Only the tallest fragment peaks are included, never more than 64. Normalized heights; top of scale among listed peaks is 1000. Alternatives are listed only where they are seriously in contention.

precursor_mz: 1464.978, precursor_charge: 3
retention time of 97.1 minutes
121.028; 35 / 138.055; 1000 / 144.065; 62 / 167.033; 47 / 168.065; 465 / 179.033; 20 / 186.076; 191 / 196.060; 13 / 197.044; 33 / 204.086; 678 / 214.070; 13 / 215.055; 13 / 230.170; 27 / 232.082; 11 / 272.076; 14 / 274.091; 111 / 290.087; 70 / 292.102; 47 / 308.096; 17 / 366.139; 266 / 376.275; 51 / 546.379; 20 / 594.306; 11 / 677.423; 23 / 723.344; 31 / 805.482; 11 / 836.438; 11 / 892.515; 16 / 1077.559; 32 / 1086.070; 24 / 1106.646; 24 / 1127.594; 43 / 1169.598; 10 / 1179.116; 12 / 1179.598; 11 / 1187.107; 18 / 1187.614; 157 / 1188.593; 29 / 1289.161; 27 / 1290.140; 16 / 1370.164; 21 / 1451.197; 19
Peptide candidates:
#1 (+229.16)-SNYELN(+2220.77)DTLSQMGIK(+229.16) picked at isotope +1, 90%
Calculated monoisotopic mass: 4390.9019 Da
Matched intensity: 90%
Bond coverage: 9 of 14
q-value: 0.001
Measured neutral mass: 4391.912 Da (M+1 peak)
Order taken from the database: S1-Y3, N6-D7, T8-L9, G13-I14
Peak identities:
ion	m/z
HexNAc fragment	138.06
HexNAc	204.09
HexNAc-2H2O	168.07
HexHexNAc	366.14
HexNAc-H2O	186.08
Y1 2+	1187.61
NeuAc-H2O	274.09
NeuGc-H2O	290.09
HexNAc fragment	144.07
y1	376.28
NeuAc	292.10
b4	723.34
Y2 2+	1289.16
intact tag	230.17
y8	1106.65
Y0 2+	1086.07
y4	677.42
y3	546.38
Y4 2+	1451.20
NeuGc	308.10
y6	892.52
y5	805.48
b5	836.44
b3	594.31

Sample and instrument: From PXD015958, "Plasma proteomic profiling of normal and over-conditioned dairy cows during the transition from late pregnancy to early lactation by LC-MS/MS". The sample analysed here came from Bos taurus. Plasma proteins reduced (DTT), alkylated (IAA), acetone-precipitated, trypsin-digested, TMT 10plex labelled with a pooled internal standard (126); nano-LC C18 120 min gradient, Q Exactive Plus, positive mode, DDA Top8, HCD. Recorded for this sample: strain: Holstein; material: blood plasma. Protein cleavage by trypsin. The instrument in this experiment was Q Exactive Plus.